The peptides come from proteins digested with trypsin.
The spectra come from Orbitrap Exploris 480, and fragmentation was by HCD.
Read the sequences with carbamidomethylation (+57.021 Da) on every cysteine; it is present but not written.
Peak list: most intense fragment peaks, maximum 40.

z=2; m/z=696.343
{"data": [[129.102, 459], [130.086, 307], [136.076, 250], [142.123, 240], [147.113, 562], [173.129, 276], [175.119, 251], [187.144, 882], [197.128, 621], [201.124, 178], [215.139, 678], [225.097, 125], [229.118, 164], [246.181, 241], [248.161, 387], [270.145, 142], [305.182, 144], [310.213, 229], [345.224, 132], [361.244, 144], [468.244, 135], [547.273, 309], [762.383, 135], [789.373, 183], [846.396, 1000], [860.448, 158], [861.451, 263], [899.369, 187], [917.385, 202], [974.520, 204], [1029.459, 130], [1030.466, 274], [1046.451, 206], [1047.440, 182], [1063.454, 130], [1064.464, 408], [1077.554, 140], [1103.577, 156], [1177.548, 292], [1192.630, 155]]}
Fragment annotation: y1-H2O 129.10, y1-NH3 130.09, y1 147.11, a2 187.14, b2-H2O 197.13, internal EV-CO 201.12, b2 215.14, internal EV 229.12, y2 246.18, b3-H2O 310.21, y5 547.27, y7 789.37, y8 846.40, y9-H2O 1046.45, y9-NH3 1047.44, y9 1064.46, y10 1177.55
Proposed peptides:
- LTLW[Dioxidation]GNQGDEVK - 90%
Modifications: dioxidation on W4
Formula: C60H94N16O22
Calculated mass: 1390.6729 Da
Bonds covered: 7 of 11
Measured neutral mass: 1390.671 Da